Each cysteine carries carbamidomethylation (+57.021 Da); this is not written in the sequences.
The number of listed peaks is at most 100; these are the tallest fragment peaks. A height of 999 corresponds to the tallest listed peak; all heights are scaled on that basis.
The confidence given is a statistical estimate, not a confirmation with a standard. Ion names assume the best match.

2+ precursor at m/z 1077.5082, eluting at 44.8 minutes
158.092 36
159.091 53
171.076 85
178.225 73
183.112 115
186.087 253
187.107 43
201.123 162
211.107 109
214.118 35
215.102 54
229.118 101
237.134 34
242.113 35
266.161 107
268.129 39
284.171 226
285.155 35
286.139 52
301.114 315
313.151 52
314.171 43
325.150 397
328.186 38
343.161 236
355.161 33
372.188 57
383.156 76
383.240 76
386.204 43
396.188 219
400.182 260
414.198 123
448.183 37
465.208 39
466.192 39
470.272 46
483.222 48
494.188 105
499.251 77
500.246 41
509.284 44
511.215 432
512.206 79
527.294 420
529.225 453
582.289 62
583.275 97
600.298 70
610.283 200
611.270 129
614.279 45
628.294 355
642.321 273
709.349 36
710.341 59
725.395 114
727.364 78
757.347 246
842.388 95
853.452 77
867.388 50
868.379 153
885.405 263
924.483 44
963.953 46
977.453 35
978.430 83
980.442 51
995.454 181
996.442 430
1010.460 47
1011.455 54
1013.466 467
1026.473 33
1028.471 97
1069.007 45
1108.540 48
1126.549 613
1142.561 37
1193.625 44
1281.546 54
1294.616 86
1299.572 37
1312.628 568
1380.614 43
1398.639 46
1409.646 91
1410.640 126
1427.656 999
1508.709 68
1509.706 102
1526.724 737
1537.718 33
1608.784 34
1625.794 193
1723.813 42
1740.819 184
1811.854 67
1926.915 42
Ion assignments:
284.171: y2
383.240: y3
470.272: y4
527.294: y5
642.321: y6
757.347: y7
885.405: y8
1013.466: y9
1126.549: y10
1312.628: y11
1427.656: y12
1526.724: y13
1625.794: y14
1740.819: y15
1811.854: y16
229.118: b2
343.161: b3
414.198: b4
529.225: b5
628.294: b6
727.364: b7
842.388: b8
1028.471: b9
266.161: y2-H2O
509.284: y5-H2O
867.388: y8-H2O
868.379: y8-NH3
995.454: y9-H2O
996.442: y9-NH3
1108.540: y10-H2O
1294.616: y11-H2O
1409.646: y12-H2O
1410.640: y12-NH3
1508.709: y13-H2O
1509.706: y13-NH3
211.107: b2-H2O
325.150: b3-H2O
396.188: b4-H2O
511.215: b5-H2O
610.283: b6-H2O
611.270: b6-NH3
709.349: b7-H2O
710.341: b7-NH3
1010.460: b9-H2O
201.123: a2
386.204: a4
600.298: a6
158.092: int NA-CO
186.087: int NA
187.107: int SV
214.118: int VN
215.102: int DV
237.134: int VH
285.155: int VNA
286.139: int ADV
301.114: int NAD
314.171: int DVV
400.182: int VNAD
159.091: W immonium
1011.455: b9-H2O isotope
Suggested sequence: EVNADVVDWIQQDDGSVHK
Match confidence: very high, 99%
Modifications: none; Theoretical neutral mass: 2153.0025 Da; Precursor error: -0.3 ppm; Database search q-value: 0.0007; Species: Homo sapiens; Precursor neutral mass: 2153.002 Da; Order not shown by the fragments: E1-V2, H18-K19

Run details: Species sampled: Homo sapiens. The protease used was trypsin. Fragment spectra were generated by HCD and measured on Orbitrap Fusion Lumos.